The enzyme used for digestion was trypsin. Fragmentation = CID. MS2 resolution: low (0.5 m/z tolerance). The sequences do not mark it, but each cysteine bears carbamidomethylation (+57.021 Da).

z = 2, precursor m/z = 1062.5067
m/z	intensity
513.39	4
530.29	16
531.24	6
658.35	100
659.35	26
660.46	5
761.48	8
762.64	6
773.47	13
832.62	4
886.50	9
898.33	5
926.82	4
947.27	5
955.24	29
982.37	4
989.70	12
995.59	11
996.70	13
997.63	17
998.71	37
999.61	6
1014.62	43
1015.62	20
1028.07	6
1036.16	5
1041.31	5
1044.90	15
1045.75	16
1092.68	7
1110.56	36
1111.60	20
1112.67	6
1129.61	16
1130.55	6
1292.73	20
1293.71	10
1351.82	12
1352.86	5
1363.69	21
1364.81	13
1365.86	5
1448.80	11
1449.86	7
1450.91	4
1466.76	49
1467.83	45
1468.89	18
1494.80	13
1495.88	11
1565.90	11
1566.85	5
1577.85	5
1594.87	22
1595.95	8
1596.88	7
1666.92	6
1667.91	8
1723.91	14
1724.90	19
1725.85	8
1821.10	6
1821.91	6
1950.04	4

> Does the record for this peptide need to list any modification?
No.

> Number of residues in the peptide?
20 amino acid residues.

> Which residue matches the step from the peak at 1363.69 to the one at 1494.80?
Delta = 131.11; match: methionine (M) (residue mass 131.04).

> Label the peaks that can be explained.
513.39 [y4-NH3]; 530.29 [y4]; 531.24 [y4 M+1]; 658.35 [y6]; 659.35 [y6 M+1]; 761.48 [b8]; 773.47 [y7]; 832.62 [b9]; 886.50 [y8]; 926.82 [y17^2+]; 955.24 [y18^2+]; 989.70 [y19-H2O^2+]; 995.59 [b10]; 997.63 [y9-NH3]; 998.71 [y19^2+]; 1014.62 [y9]; 1015.62 [y9 M+1]; 1092.68 [b11-H2O]; 1110.56 [b11]; 1129.61 [y10]; 1130.55 [y10 M+1]; 1292.73 [y11]; 1293.71 [y11 M+1]; 1351.82 [b13]; 1352.86 [b13 M+1]; 1363.69 [y12]; 1364.81 [y12 M+1]; 1448.80 [b14-H2O]; 1466.76 [b14]; 1467.83 [b14 M+1]; 1494.80 [y13]; 1495.88 [y13 M+1]; 1565.90 [y14]; 1577.85 [b16-NH3]; 1594.87 [b16]; 1595.95 [b16 M+1]; 1666.92 [y15]; 1667.91 [y15 M+1]; 1723.91 [y16]; 1724.90 [y16 M+1]; 1821.10 [b18]; 1821.91 [b18 M+1]; 1950.04 [b19]

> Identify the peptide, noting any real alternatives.
KSGKGTAMAYDQIDGAPEER
Reliability: 99%

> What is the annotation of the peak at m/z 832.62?
The identity of the m/z 832.62 peak is b9: the first 9 residues (KSGKGTAMA), charge 1+.

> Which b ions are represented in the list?
b8, b9, b10, b11, b13, b14, b16, b18 and b19.